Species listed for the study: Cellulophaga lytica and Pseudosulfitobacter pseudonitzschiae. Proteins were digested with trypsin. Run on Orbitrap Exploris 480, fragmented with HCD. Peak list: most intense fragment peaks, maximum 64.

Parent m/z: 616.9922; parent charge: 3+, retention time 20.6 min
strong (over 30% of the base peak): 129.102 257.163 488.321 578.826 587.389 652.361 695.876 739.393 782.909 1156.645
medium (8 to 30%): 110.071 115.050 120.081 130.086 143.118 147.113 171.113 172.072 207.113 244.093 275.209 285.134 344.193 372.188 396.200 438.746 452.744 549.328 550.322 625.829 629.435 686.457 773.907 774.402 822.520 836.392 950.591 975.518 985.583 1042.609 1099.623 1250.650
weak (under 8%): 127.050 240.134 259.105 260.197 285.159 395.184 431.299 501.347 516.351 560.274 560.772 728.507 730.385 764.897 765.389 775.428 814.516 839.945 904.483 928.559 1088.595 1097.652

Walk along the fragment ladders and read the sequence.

The neutral mass is 1847.955 Da for the 3+ precursor at m/z 616.9922.

For the y series, read from the C-terminus and start from water plus a proton (19.018):
y1 147.113: +128.095 = K
y2 275.209: +128.096 = K
y(n) 431.299: +156.090 = tentatively R, or G + V, order unknown
y(n) 488.321: +57.022 = G
y(n) 587.389: +99.068 = V
y(n) 686.457: +99.068 = V
y(n) 814.516: +128.059 = Q
y(n) 928.559: +114.043 = N
y(n) 985.583: +57.024 = G
y(n) 1042.609: +57.026 = G
y(n) 1099.623: +57.014 = G
y(n) 1156.645: +57.022 = G
The whole peptide (MH+) lies 692.32 above the last y ion, matching a gap, left open

b fragments, read from the N-terminus, starting with one proton (1.007):
b(n) 115.050: +114.043 = tentatively N, or G + G
b(n) 172.072: +57.022 = G
b(n) 285.159: +113.087 = L/I
b(n) 372.188: +87.029 = S

The complement of y 1156.645 lies 321.14 from b 372.188: a gap, left open

Reading, N- to C-terminus: <gap 114.043>GLS<gap 321.14>GGGGNQVVG<gap 156.090>KK (unresolved stretches are given as masses). Read L as L or I.

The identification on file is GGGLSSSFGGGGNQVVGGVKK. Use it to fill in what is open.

GG accounts for the 114.043 gap (calc. 114.043).
SSF accounts for the 321.14 gap (calc. 321.132).
GV accounts for the 156.090 gap (calc. 156.090).
Whole peptide: calculated 1847.949 Da, measured 1847.955.

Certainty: 0.99
Peak assignments: 147.113: y1; 275.209: y2; 431.299: y4; 488.321: y5; 587.389: y6; 686.457: y7; 814.516: y8; 928.559: y9; 985.583: y10; 1042.609: y11; 1099.623: y12; 1156.645: y13; 578.826: y13++; 652.361: y14++; 695.876: y15++; 739.393: y16++; 782.909: y17++; 115.050: b2; 172.072: b3; 285.159: b4; 372.188: b5; 129.102: y1-H2O; 130.086: y1-NH3; 730.385: y16-H2O++; 773.907: y17-H2O++; 774.402: y17-NH3++; 257.163: a4; 344.193: a5; 143.118: internal-GL-CO; 171.113: internal-GL; 120.081: Imm-F
Further peaks fit a co-eluting peptide: HFQHLAGLAIK (2+, m/z 617.86): 260.197: y2; 285.134: b2; 822.520: y8; 904.483: b8; 975.518: b9; 1088.595: b10; 1097.652: y10